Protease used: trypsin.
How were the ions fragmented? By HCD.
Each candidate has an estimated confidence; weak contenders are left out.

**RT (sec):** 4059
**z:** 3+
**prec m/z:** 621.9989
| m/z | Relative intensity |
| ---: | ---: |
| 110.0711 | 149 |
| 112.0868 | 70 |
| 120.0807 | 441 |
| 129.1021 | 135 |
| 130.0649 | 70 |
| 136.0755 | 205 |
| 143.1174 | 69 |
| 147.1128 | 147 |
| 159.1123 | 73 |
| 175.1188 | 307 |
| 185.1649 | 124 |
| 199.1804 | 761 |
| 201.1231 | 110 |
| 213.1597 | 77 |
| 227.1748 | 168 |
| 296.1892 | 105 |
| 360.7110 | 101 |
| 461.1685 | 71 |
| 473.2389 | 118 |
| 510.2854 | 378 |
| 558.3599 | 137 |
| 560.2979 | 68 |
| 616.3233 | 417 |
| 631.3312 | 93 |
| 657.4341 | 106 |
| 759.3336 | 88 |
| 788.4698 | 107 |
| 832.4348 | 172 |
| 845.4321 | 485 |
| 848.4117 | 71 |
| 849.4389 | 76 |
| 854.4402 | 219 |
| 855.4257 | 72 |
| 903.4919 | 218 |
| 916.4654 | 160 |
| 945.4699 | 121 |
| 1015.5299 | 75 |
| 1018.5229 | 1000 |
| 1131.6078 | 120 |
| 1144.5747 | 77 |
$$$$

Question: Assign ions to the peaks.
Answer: 175.1188 (y_1 +R); 296.1892 (y_4++ +FLR); 360.7110 (y_5++ +E); 510.2854 (y_8++ +AVE); 854.4402 (y_14++); 560.2979 (b_4); 631.3312 (b_5 +A); 845.4321 (b_7 +VD); 916.4654 (b_8 +A); 1015.5299 (b_9 +V); 1144.5747 (b_10 +E); 832.4348 (y_6-NH3); 616.3233 (parent-NH3+++); 112.0868 (R-NH3 immonium); 120.0807 (F immonium)

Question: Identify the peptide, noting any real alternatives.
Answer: {"RFQQAVDAVEEFLRR": "almost certain, 99%"}
Apparently also in the isolation window: LIDDMVAQVLK [z=2] - 147.1128 (y_1); 227.1748 (b_2); 558.3599 (y_5); 657.4341 (y_6); 788.4698 (y_7); 903.4919 (y_8); 1018.5229 (y_9); 1131.6078 (y_10)